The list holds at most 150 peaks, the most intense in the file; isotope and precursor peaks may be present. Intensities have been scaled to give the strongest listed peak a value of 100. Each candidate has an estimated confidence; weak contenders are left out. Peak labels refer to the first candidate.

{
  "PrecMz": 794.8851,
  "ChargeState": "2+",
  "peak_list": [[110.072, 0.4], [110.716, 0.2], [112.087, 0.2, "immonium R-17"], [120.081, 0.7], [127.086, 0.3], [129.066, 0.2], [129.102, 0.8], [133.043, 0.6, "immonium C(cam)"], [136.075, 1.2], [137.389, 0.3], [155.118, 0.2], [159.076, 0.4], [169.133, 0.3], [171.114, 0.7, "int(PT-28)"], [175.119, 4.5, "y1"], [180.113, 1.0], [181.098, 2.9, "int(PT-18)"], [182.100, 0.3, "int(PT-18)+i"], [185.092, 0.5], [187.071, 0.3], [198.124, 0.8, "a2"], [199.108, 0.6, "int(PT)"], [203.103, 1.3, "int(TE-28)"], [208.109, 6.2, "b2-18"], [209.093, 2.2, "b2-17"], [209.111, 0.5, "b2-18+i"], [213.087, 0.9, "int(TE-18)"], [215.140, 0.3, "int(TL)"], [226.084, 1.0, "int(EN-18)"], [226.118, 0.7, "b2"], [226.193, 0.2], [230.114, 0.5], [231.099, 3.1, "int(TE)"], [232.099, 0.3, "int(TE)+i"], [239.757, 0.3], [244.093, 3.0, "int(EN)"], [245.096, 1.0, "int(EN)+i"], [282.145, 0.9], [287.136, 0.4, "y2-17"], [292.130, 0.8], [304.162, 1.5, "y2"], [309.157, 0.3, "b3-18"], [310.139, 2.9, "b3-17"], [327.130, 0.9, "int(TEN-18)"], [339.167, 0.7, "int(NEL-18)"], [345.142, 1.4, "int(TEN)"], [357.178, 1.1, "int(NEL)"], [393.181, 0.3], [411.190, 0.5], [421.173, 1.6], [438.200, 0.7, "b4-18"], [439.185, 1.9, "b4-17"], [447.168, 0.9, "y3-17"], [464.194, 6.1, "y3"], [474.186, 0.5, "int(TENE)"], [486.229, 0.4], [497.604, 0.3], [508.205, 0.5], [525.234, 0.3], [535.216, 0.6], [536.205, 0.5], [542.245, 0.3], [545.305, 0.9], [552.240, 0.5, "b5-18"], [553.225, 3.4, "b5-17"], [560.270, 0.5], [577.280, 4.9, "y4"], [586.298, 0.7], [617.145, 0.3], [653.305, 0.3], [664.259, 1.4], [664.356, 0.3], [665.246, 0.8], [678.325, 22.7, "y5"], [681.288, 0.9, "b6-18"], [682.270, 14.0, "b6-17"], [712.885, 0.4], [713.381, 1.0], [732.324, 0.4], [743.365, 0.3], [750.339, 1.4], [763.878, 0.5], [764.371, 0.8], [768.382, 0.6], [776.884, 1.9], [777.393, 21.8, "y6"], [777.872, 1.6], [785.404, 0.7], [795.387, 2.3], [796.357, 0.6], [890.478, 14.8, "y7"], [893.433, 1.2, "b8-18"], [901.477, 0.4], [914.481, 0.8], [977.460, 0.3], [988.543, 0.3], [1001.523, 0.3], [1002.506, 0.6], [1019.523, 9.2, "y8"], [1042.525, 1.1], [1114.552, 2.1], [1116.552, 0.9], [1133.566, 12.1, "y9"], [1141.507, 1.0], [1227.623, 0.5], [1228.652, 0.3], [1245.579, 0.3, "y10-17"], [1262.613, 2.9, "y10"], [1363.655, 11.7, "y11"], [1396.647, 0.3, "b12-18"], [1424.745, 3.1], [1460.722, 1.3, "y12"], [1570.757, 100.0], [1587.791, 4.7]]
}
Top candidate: QPTENELVTLC[Carbamidomethyl]ER
Match confidence: 99%
PTMs: carbamidomethylation on C11
Intensity explained: 54%
Cleavages seen: 12 of 12
From protein: Hydroxyacid dehydrogenase (HWQ14_06310, A0A7H8UBS4)
Protein positions: 33-45
Species: Enterobacter cloacae
Observed mass: 1587.756 Da
Order not shown by the fragments: none

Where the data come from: The sample was obtained from Enterobacter cloacae. Digestion: trypsin. The experiment used Q Exactive Plus as its mass spectrometer. Where isotope peaks gave a fragment's charge, it was converted to its singly charged m/z.